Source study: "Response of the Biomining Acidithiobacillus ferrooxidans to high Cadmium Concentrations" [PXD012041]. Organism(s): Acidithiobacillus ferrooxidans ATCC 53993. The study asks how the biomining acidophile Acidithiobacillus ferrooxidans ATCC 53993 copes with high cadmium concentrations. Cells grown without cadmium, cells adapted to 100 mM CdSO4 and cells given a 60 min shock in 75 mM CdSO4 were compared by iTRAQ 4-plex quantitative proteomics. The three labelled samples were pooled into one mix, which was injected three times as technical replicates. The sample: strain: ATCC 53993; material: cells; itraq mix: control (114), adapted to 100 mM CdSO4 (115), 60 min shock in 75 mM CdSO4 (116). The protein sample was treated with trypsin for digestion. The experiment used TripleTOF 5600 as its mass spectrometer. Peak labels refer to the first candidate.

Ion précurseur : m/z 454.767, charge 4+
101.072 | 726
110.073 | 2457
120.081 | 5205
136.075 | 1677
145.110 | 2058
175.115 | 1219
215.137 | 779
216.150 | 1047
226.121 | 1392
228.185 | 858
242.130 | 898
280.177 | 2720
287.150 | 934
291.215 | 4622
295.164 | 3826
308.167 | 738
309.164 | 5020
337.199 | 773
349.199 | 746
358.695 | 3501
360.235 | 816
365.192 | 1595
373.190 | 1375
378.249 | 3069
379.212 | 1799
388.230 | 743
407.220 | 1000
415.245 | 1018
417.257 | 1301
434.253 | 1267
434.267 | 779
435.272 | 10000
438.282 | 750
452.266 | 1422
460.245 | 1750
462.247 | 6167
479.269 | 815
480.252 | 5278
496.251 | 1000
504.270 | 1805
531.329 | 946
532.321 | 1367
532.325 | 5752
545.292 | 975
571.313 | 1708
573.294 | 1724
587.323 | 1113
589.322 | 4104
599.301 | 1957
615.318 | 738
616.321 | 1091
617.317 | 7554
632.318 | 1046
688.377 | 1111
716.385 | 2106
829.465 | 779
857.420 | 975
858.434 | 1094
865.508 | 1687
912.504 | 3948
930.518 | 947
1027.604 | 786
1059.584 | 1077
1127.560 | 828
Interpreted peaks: y1+ 291.215; y2+ 378.249; y3+ 435.272; y4+ 532.321; b1+ 216.150; b2+ 379.212; b3+ 480.252; b4+ 617.317; b4++ 309.164; b5+ 716.385; b5++ 358.695; b6+ 829.465; b6++ 415.245; b7+ 930.518; y2-H2O+ 360.235; y3-H2O+ 417.257; b3-H2O+ 462.247; b4-H2O+ 599.301; b7-H2O+ 912.504; a3+ 452.266; a4+ 589.322; internal IT 215.137; imm. Q 101.072; imm. H 110.073; imm. Y 136.075; tag ion 145.110
Putative peptide: [iTRAQ4plex]-AYTHVITLQLPGSK[iTRAQ4plex]
Estimated confidence: 0.99
Runners-up: none
Mods: an iTRAQ 4-plex tag on the N-terminus and an iTRAQ 4-plex tag on K14 | Elemental formula: C78[13C]6H138N20[15N]2O22 | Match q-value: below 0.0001 | Protein: Large ribosomal subunit protein bL25 (rplY, A0A2W1K076) | Order not shown by the fragments: L8-L10